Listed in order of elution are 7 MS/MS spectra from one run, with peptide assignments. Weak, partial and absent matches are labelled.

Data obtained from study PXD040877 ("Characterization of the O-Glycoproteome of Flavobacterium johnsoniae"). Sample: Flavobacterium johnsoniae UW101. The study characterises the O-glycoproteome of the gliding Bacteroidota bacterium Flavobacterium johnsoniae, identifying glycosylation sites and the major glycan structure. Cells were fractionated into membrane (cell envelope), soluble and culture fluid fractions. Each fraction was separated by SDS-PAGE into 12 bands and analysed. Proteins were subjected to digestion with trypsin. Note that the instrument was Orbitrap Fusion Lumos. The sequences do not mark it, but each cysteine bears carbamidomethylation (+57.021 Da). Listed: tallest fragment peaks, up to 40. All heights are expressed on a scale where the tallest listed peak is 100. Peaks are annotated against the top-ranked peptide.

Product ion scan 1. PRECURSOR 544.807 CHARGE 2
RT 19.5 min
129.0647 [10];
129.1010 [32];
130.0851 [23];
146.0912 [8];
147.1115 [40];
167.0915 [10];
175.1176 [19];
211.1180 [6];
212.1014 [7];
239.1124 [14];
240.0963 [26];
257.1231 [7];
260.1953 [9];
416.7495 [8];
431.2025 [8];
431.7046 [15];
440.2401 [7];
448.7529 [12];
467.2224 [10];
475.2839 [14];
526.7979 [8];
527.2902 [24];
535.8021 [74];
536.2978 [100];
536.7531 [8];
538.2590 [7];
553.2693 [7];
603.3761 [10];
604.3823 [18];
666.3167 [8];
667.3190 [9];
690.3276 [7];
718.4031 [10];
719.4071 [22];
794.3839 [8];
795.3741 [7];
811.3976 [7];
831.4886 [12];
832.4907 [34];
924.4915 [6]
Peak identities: 147.1115 (y1); 260.1953 (y2); 475.2839 (y4); 603.3761 (y5); 718.4031 (y6); 831.4886 (y7); 257.1231 (b2); 129.1010 (y1-H2O); 130.0851 (y1-NH3); 239.1124 (b2-H2O); 240.0963 (b2-NH3); 467.2224 (b4-H2O); 604.3823 (y5 13C); 719.4071 (y6 13C); 832.4907 (y7 13C)
Peptide call: QQLDKNTLK at M+1
Probability: 99%
Calculated mass: 1086.6033 Da; Matched intensity: 42%; Taxon: Flavobacterium johnsoniae; Order taken from the database: N6-T7

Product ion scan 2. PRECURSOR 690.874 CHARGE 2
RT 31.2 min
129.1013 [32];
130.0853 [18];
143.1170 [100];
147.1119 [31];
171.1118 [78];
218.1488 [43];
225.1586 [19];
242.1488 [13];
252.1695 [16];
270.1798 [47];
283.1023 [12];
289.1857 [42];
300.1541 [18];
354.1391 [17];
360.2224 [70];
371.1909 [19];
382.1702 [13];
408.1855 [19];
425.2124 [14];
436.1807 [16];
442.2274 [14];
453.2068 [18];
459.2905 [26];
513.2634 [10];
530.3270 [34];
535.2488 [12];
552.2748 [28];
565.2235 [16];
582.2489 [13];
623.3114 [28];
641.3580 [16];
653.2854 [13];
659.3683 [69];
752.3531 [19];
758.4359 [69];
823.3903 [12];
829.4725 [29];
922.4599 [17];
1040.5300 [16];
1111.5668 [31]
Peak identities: 147.1119 (y1); 218.1488 (y2); 289.1857 (y3); 360.2224 (y4); 459.2905 (y5); 530.3270 (y6); 659.3683 (y7); 758.4359 (y8); 829.4725 (y9); 1040.5300 (y11); 1111.5668 (y12); 171.1118 (b2); 270.1798 (b3); 552.2748 (b6); 623.3114 (b7); 922.4599 (b10); 129.1013 (y1-H2O); 130.0853 (y1-NH3); 641.3580 (y7-H2O); 252.1695 (b3-H2O); 535.2488 (b6-NH3); 143.1170 (a2); 242.1488 (AVA internal); 283.1023 (ANN(-17.03) internal); 300.1541 (AVE internal); 354.1391 (ANN(-17.03)A internal); 371.1909 (AVEA internal); 382.1702 (VANN(-17.03) internal)
Peptide call: GIVANN(-17.03)AVEAVAAAK
Probability: 35%
Runners-up: GIVAN(-17.03)NAVEAVAAAK (confidence 35%); another sequence or form (confidence 30%)

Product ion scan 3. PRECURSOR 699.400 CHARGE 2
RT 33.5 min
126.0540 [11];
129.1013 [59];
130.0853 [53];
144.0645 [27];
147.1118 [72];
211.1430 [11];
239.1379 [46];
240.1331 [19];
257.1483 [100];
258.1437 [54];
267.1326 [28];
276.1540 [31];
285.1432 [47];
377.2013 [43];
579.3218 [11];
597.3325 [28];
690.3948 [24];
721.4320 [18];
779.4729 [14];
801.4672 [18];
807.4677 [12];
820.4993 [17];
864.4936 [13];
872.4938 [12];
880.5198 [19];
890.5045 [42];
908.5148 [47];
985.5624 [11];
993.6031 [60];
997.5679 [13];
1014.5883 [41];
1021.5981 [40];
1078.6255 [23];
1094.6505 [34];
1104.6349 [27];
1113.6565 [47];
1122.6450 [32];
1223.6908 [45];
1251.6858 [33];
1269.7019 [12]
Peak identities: 147.1118 (y1); 276.1540 (y2); 377.2013 (y3); 801.4672 (y7); 1014.5883 (y9); 1113.6565 (y10); 285.1432 (b2); 597.3325 (b5); 807.4677 (b7); 908.5148 (b8); 1021.5981 (b9); 1122.6450 (b10); 1251.6858 (b11); 129.1013 (y1-H2O); 130.0853 (y1-NH3); 258.1437 (y2-H2O); 997.5679 (y9-NH3); 267.1326 (b2-H2O); 579.3218 (b5-H2O); 890.5045 (b8-H2O); 1104.6349 (b10-H2O); 144.0645 (a1); 257.1483 (a2); 779.4729 (a7); 880.5198 (a8); 993.6031 (a9); 1094.6505 (a10); 1223.6908 (a11); 690.3948 (precursor-H2O 2+); 211.1430 (PL internal)
Peptide call: (+42.01)-ELVGRPLTLTEK
Probability: 65%
Runners-up: another sequence or form (confidence 35%)

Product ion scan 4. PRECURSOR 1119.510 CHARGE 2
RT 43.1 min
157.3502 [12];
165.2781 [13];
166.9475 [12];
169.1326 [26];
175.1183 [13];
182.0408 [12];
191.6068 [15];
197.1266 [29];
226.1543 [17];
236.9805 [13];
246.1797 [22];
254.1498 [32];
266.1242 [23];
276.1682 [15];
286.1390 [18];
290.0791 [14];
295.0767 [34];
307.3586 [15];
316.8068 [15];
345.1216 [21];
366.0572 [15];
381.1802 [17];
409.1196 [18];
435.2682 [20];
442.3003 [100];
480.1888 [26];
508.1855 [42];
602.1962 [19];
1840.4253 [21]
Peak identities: 246.1797 (y2); 442.3003 (y4); 295.0767 (b2); 409.1196 (b3); 508.1855 (b4); 480.1888 (a4)
Peptide call: M(+31.99)MNVYADFAENFM(+15.99)AIPVVK
Probability: 20%
Runners-up: MM(+31.99)NVYADFAENFM(+15.99)AIPVVK (confidence 20%); another sequence or form (confidence 60%)

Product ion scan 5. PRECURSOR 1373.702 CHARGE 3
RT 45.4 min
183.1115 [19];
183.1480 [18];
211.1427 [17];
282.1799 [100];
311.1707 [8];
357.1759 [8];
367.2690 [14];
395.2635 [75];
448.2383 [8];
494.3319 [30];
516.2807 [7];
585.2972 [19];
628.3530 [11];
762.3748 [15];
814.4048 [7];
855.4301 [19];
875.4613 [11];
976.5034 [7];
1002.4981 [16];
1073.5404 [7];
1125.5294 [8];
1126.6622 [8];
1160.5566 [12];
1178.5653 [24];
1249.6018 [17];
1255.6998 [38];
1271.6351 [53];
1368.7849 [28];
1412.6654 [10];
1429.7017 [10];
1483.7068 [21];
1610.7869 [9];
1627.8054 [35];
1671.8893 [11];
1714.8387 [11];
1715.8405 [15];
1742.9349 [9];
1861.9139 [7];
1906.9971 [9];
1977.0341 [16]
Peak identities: 448.2383 (y4); 585.2972 (y5); 855.4301 (y8); 1002.4981 (y9); 1073.5404 (y10); 1271.6351 (y12); 1429.7017 (y14); 1627.8054 (y16); 814.4048 (y16 2+); 1714.8387 (y17); 1861.9139 (y18); 183.1115 (b2); 282.1799 (b3); 395.2635 (b4); 494.3319 (b5); 1126.6622 (b11); 1255.6998 (b12); 628.3530 (b12 2+); 1368.7849 (b13); 1671.8893 (b16); 1742.9349 (b17); 1977.0341 (b19); 1412.6654 (y14-NH3); 1610.7869 (y16-NH3); 367.2690 (a4); 183.1480 (PI-CO internal); 211.1427 (PI internal); 357.1759 (PTGT internal); 516.2807 (PIAFS internal); 1715.8405 (y17 13C)
Peptide call: (+26.02)-VGVLVPIHGDLEITSDAYAPIAFSPTGTPTAFGNVHSVDK
Probability: 85%
Runners-up: another sequence or form (confidence 15%)
Calculated mass: 4118.1001 Da; Matched intensity: 83%; Taxon: Flavobacterium johnsoniae; Order taken from the database: V1-G2, P6-L11, T14-D16, Y18-A19, P20-A22, P25-T26, G27-T28, P29-T30, G33-V35, S37-K40

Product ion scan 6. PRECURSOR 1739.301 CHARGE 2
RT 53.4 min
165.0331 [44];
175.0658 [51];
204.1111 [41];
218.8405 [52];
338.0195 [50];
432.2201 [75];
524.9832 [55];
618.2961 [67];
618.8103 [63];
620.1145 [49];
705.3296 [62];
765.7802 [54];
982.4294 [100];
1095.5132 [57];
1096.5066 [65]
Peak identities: 432.2201 (y4); 618.2961 (y5); 705.3296 (y6); 982.4294 (y8); 1095.5132 (y9)
Peptide call: YNNVM(+15.99)PAQNLSDDEIANVLTYIYNSWGNNK at M+1
Probability: 55%
Runners-up: another sequence or form (confidence 45%)

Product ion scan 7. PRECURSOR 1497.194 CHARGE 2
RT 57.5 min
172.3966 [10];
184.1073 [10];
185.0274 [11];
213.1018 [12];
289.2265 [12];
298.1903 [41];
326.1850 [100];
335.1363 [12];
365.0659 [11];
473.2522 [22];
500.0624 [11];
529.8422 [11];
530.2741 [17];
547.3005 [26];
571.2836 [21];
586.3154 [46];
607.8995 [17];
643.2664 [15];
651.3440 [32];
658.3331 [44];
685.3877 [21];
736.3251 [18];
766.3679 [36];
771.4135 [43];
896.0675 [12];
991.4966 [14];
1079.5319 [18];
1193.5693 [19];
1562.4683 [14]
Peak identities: 651.3440 (y6); 326.1850 (b2); 473.2522 (b3); 530.2741 (b4); 658.3331 (b5); 771.4135 (b6); 991.4966 (b8); 298.1903 (a2); 335.1363 (NGY internal)
Peptide call: (+26.02)-IWFGQLYGMSDNISYNLAENGYNVAK
Probability: 40%
Runners-up: another sequence or form (confidence 60%)